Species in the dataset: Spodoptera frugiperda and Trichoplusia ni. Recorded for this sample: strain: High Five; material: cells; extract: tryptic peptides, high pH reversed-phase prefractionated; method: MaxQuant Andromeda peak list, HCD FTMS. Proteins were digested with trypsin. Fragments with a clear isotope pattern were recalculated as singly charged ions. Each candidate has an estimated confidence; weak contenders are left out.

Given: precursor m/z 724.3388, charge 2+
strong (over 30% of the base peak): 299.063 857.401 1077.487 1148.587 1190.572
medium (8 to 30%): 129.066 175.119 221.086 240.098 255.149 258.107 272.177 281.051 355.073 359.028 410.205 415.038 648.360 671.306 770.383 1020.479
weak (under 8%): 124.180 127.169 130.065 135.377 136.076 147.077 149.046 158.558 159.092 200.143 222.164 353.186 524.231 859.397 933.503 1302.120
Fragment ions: imm Y = 136.08 | y1 = 175.12 | b2-H2O = 240.10 | b2 = 258.11 | b3-H2O = 353.19 | b4-H2O = 410.21 | y4 = 524.23 | y5 = 671.31 | y6 = 770.38 | y7 = 857.40 | y8 = 1020.48 | y9 = 1077.49 | y10 = 1190.57
Candidate peptides:
1. EQLGYSVFSMMR, probability 0.99
Monoisotopic mass: 1446.6636 Da | Mass error: -0.4 ppm | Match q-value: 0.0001 | Order not fixed by the main ion series: E1-Q2, S9-M11